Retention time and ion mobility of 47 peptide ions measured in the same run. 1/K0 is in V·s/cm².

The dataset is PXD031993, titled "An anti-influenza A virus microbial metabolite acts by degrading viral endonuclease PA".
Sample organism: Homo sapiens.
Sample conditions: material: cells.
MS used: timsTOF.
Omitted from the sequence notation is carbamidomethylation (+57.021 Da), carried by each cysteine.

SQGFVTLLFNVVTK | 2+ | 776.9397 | 87.6 min | 1.058
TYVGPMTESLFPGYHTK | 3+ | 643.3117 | 55.4 min | 0.878
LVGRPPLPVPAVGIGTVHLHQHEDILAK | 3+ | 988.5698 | 53.5 min | 1.295
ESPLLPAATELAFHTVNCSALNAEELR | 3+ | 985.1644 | 80.8 min | 1.049
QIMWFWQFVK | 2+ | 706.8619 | 87.4 min | 0.985
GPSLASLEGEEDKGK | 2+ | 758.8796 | 27.2 min | 1.078
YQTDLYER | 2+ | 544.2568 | 20.2 min | 0.897
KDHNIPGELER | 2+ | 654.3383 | 11.7 min | 0.947
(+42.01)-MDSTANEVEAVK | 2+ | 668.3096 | 15.2 min | 0.980
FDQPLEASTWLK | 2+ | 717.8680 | 61.9 min | 1.024
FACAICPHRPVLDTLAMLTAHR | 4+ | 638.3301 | 61.2 min | 0.942
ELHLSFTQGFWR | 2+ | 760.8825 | 66.7 min | 1.037
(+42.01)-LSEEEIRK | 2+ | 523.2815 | 12.8 min | 0.862
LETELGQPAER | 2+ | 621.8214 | 21.6 min | 0.908
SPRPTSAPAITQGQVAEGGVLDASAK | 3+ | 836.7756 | 37.6 min | 0.965
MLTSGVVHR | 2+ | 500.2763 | 14.1 min | 0.880
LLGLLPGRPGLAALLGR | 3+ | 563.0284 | 78.9 min | 0.834
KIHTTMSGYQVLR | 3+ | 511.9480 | 21.9 min | 0.825
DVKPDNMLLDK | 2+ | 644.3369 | 32.1 min | 0.953
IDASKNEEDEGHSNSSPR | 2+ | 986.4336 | 7.2 min | 1.131
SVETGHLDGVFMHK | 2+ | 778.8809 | 30.9 min | 1.068
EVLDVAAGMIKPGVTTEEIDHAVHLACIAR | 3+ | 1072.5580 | 75.0 min | 1.139
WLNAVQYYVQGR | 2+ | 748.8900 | 59.6 min | 1.037
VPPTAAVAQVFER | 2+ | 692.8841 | 55.9 min | 0.999
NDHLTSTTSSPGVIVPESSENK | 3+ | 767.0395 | 28.8 min | 0.920
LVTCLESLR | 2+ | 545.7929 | 40.9 min | 0.883
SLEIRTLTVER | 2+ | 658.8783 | 40.9 min | 0.990
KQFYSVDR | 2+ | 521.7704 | 12.8 min | 0.861
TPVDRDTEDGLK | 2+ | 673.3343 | 10.6 min | 0.968
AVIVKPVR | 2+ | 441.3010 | 12.8 min | 0.827
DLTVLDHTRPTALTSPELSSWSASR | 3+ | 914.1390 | 61.0 min | 1.044
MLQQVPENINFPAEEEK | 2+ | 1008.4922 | 52.4 min | 1.175
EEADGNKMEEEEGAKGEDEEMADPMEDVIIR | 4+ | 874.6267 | 51.4 min | 1.092
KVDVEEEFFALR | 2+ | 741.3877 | 59.3 min | 1.024
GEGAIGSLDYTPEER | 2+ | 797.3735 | 38.2 min | 1.025
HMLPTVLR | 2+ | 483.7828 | 30.4 min | 0.896
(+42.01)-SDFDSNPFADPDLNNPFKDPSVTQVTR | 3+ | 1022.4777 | 77.9 min | 1.034
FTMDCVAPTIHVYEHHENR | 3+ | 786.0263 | 37.8 min | 0.975
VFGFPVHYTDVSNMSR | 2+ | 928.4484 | 56.4 min | 1.182
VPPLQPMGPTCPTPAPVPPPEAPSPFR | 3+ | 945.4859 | 68.9 min | 1.031
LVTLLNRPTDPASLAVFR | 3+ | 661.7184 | 68.0 min | 0.870
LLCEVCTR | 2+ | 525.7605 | 21.2 min | 0.878
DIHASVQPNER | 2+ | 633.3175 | 11.0 min | 0.931
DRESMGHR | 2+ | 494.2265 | 2.2 min | 0.819
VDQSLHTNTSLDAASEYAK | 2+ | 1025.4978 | 30.5 min | 1.200
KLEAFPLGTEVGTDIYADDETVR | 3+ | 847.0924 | 63.4 min | 0.965
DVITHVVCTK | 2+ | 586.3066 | 23.8 min | 0.934